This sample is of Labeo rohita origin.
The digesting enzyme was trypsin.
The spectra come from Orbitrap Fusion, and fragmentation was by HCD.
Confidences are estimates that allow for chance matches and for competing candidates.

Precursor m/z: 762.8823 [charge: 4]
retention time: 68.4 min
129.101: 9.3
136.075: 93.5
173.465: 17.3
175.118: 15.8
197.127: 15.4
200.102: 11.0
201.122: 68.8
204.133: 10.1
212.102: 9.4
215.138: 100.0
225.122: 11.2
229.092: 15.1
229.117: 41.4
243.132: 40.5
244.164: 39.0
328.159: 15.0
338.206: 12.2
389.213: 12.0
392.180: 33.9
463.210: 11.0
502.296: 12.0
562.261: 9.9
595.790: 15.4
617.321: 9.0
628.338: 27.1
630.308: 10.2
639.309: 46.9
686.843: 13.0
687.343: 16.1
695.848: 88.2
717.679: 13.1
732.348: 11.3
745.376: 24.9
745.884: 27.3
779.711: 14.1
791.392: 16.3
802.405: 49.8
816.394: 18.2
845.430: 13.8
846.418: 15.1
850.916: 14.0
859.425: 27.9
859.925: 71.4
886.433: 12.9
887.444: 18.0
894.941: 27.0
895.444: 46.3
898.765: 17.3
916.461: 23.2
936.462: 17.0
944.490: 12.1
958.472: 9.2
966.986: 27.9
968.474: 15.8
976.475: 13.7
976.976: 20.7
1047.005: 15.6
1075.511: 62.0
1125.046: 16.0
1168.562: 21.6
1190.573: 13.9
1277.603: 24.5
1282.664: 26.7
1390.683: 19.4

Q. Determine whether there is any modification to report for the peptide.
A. Yes, list carbamidomethylation on C11.

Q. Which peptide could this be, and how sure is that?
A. EILGTAQSVGC[Carbamidomethyl]TIDGRPPHDVIDDINAGK
Estimated probability: 0.99
Alternative assignments: n/a

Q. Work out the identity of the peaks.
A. 129.10 y1-H2O; 200.10 internal AQ; 201.12 internal ID-CO; 204.13 y2; 215.14 a2; 225.12 b2-H2O; 229.12 internal ID; 243.13 b2; 338.21 b3-H2O; 389.21 y4; 502.30 y5; 617.32 y6; 686.84 y13-H2O(2+); 687.34 y13-H2O(2+) isotope; 695.85 y13(2+); 732.35 y7; 802.41 y15(2+); 845.43 y8; 850.92 y16-H2O(2+); 859.93 y16(2+); 916.46 y17(2+); 944.49 y9; 958.47 y18-NH3(2+); 966.99 y18(2+); 1047.01 y19(2+); 1075.51 y20(2+); 1125.05 y21(2+); 1168.56 y22(2+); 1390.68 y13